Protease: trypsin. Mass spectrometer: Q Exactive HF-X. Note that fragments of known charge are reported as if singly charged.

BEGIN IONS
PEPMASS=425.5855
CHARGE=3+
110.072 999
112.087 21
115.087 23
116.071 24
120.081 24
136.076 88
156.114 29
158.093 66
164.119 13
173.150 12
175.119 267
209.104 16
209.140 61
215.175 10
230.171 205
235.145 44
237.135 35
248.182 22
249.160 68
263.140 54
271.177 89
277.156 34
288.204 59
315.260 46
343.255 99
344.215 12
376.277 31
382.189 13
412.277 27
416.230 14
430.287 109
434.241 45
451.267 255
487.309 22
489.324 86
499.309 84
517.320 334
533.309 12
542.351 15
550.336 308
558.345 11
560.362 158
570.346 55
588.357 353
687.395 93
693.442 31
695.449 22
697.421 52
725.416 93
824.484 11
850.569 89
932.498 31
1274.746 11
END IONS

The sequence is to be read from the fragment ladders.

The neutral mass is 1273.735 Da for the 3+ precursor at m/z 425.5855.

y ions read from the C-terminal end; the starting point is water plus a proton (19.018):
y1 175.119: +156.101 = R
y2 288.204: +113.085 = L/I
y3 451.267: +163.063 = Y
y4 550.336: +99.069 = V
y5 687.395: +137.059 = H
y 932.498: +245.103 = a gap (could be M + N, in either order)
MH+ minus the last y ion: 342.24 = L/I with the terminal +229.16

Stepping through the b ions from the N-terminus, beginning from a proton (1.007):
b1 343.255: +342.248 = L/I with the terminal +229.16
b2 430.287: +87.032 = S
b3 517.320: +87.033 = S
b4 588.357: +71.037 = A
b5 725.416: +137.059 = H
b6 824.484: +99.068 = V
Gap between the last b ion and the whole peptide (MH+, less water): 432.25 = unidentified residues

Peptide matched to the spectrum: (tmt)-LSSAHVYLR, computed mass 1273.735 Da. Caveat: nothing in these steps tells L from I.

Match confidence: very high, 99%
Assignments: 110.072 -> immonium H | 588.357 -> b4 | 517.320 -> b3 | 550.336 -> y4 | 175.119 -> y1 | 451.267 -> y3 | 230.171 -> tag ion | 560.362 -> a4 | 430.287 -> b2 | 343.255 -> b1 | 725.416 -> b5 | 687.395 -> y5 | 271.177 -> y2-NH3 | 136.076 -> immonium Y | 489.324 -> a3 | 499.309 -> b3-H2O | 249.160 -> int YL-CO | 158.093 -> y1-NH3 | 209.140 -> int HV-CO | 288.204 -> y2 | 570.346 -> b4-H2O | 263.140 -> int VY | 697.421 -> a5 | 315.260 -> a1 | 434.241 -> y3-NH3 | 235.145 -> int VY-CO | 237.135 -> int HV | 277.156 -> int YL | 932.498 -> y8 | 412.277 -> b2-H2O | 112.087 -> immonium R-NH3 | 209.104 -> int AH | 533.309 -> y4-NH3 | 824.484 -> b6 | 1274.746 -> prec